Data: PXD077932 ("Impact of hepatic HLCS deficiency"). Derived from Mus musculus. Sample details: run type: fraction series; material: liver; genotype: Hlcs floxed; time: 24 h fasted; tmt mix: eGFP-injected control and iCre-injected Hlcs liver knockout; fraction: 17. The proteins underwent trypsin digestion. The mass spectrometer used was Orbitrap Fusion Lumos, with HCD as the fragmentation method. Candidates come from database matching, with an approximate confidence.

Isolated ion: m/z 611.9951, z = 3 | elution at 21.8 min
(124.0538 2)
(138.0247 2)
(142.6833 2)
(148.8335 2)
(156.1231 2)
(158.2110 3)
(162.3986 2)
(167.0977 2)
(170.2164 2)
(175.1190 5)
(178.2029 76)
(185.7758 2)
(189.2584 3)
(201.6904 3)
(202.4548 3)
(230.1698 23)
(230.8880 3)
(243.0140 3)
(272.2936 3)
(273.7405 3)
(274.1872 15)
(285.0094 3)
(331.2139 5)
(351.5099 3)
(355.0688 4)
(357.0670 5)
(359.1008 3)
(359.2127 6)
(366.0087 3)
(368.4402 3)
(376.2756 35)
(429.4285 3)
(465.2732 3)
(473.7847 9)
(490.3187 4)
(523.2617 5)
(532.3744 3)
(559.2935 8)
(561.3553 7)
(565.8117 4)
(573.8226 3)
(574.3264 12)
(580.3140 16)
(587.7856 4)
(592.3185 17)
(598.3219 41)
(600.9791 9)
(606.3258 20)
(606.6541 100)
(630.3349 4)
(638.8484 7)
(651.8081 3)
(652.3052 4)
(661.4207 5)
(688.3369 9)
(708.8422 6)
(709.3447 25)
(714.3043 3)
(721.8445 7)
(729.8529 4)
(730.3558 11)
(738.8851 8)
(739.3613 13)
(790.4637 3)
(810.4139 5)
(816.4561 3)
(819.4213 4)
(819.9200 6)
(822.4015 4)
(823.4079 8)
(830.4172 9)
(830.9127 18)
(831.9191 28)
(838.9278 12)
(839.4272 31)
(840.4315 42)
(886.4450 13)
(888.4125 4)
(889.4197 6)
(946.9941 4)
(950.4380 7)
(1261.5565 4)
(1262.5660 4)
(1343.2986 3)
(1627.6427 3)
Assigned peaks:
y(1)	376.2756
y(2)	532.3744
y(3)	661.4207
y(3)++	331.2139
y(4)	790.4637
y(5)++	473.7847
y(7)++	573.8226
b(1)	359.2127
b(3)	559.2935
b(4)	688.3369
b(6)	888.4125
b(9)++	651.8081
b(10)++	729.8529
y(5)-NH3++	465.2732
p-NH3+++	606.3258
cleaved tag	230.1698
b(9)++ M+1	652.3052
Candidate sequences:
#1 (tmt)-EAEEAEREERK(tmt): 90%
Chemical formula: C70[13C]8H130N20[15N]2O28
Intensity explained: 18%
Bond coverage: 8 of 10
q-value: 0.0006
Protein match: DDRGK domain-containing protein 1 (Ddrgk1, Q80WW9)
Order not fixed by the main ion series: A2-E3, A5-E6